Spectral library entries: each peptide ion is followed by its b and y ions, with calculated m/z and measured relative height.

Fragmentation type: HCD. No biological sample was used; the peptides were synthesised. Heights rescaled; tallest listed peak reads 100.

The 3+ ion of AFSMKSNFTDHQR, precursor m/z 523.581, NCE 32
175.119;63[y1] 219.113;26[b2] 303.178;27[y2] 402.193;14[y6++] 440.236;49[y3] 459.215;11[y7++]
502.731;18[y8++] 555.263;31[y4] 566.778;60[y9++] 656.311;40[y5] 675.815;100[y11++] 749.349;19[y12++]
803.379;17[y6] 917.422;19[y7] 1004.454;51[y8]

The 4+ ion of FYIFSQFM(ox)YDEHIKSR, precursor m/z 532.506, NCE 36
175.119;34[y1] 262.151;40[y2] 311.139;100[b2] 320.698;30[y5++] 385.219;30[y6++] 390.246;82[y3]
424.223;40[b3] 442.733;34[y7++] 447.880;3[y10+++] 503.330;61[y4] 524.265;80[y8++] 571.292;14[b4]
597.782;42[y9++] 640.389;46[y5] 671.316;25[y10++] 769.432;41[y6] 778.862;10[y12++] 786.382;3[b6]
852.396;6[y13++] 884.458;45[y7] 1047.522;45[y8] 1194.557;2[y9]

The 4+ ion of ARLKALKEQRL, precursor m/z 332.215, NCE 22
132.102;6[y1] 228.146;35[b2] 235.166;8[b4++] 270.684;13[b5++] 286.512;12[y7+++] 288.203;7[y2]
304.199;35[b8+++] 337.203;36[y5++] 341.230;21[b3] 391.274;9[b7++] 393.745;43[y6++] 416.262;20[y3]
418.938;8[y10+++] 429.264;100[y7++] 469.325;20[b4] 493.311;11[y8++] 545.304;29[y4] 653.446;5[b6]
673.399;12[y5] 786.483;5[y6]

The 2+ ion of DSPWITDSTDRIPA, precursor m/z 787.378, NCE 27
187.108;100[y2] 300.119;8[b3] 486.198;31[b4] 599.282;22[b5] 637.786;6[b11++] 672.367;8[y6]
686.349;71[y12++] 700.330;7[b6] 759.400;25[y7] 874.427;26[y8] 975.474;98[y9] 1088.558;46[y10]
1387.649;36[b12]

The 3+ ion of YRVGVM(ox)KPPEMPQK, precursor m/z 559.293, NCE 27
147.113;15[y1] 275.171;2[y2] 320.172;4[b2] 361.686;3[b6++] 365.184;7[y6++] 372.224;10[y3]
413.710;100[y7++] 425.734;13[b7++] 474.260;25[b8++] 476.262;2[b4] 477.758;3[y8++] 503.265;7[y4]
551.275;5[y9++] 575.330;19[b5] 587.308;11[b10++] 629.320;3[y11++] 632.307;6[y5] 652.828;27[b11++]
678.854;2[y12++] 701.354;5[b12++] 722.365;43[b6] 729.360;32[y6] 765.384;16[b13++] 826.413;72[y7]
850.460;33[b7] 954.508;4[y8]

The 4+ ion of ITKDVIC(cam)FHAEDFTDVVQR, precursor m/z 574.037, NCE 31
175.119;22[y1] 201.627;6[y3++] 215.139;13[b2] 251.161;3[y4++] 303.178;39[y2] 402.246;100[y3]
458.261;7[b4] 477.231;3[b12+++] 501.314;46[y4] 557.329;11[b5] 557.789;6[b9++] 616.341;66[y5]
657.829;3[b11++] 658.815;11[y11++] 670.413;3[b6] 715.343;58[b12++] 717.389;11[y6] 732.349;5[y12++]
788.877;14[b13++] 839.401;3[b14++] 896.914;23[b15++]

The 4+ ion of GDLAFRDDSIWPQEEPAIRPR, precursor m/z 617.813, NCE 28
173.056;1[b2] 175.119;1[y1] 272.172;1[y2] 286.140;1[b3] 355.227;4[y6++] 357.177;1[b4]
398.219;29[y10+++] 419.748;2[y7++] 460.246;5[y11+++] 484.270;5[y8++] 545.762;1[b10++] 548.299;10[y9++]
596.825;100[y10++] 638.801;4[b11++] 660.346;1[b6] 689.865;15[y11++] 704.692;3[y17+++] 709.447;3[y6]
728.371;6[y18+++] 746.407;1[y12++] 766.066;1[y19+++] 775.373;1[b7] 789.923;1[y13++] 804.408;1[y20+++]
847.436;1[y14++] 890.400;2[b8] 967.532;1[y8] 977.432;7[b9] 1090.516;23[b10] 1276.596;5[b11]

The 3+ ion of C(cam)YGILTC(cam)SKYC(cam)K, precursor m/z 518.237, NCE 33
147.113;48[y1] 307.143;27[y2] 324.101;31[b2] 381.123;45[b3] 423.186;28[y6++] 470.207;33[y3]
473.710;70[y7++] 494.207;14[b4] 530.252;100[y8++] 586.794;14[y9++] 598.302;17[y4] 607.291;6[b5]
615.305;91[y10++] 685.334;44[y5] 696.836;25[y11++] 845.364;59[y6] 946.412;92[y7] 1059.496;40[y8]

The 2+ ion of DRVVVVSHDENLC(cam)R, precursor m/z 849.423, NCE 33
175.119;23[y1] 272.135;13[b2] 371.204;4[b3] 470.272;5[b4] 504.267;7[b9++] 562.277;14[y4]
568.788;4[b10++] 569.341;7[b5] 625.810;6[b11++] 668.409;9[b6] 682.352;5[b12++] 691.319;50[y5]
713.859;3[y12++] 791.910;100[y13++] 806.346;6[y6] 892.500;8[b8] 943.405;5[y7] 1007.527;35[b9]
1030.437;20[y8] 1129.505;13[y9] 1136.569;8[b10] 1228.574;8[y10] 1327.642;10[y11] 1426.711;9[y12]
1523.727;4[b13]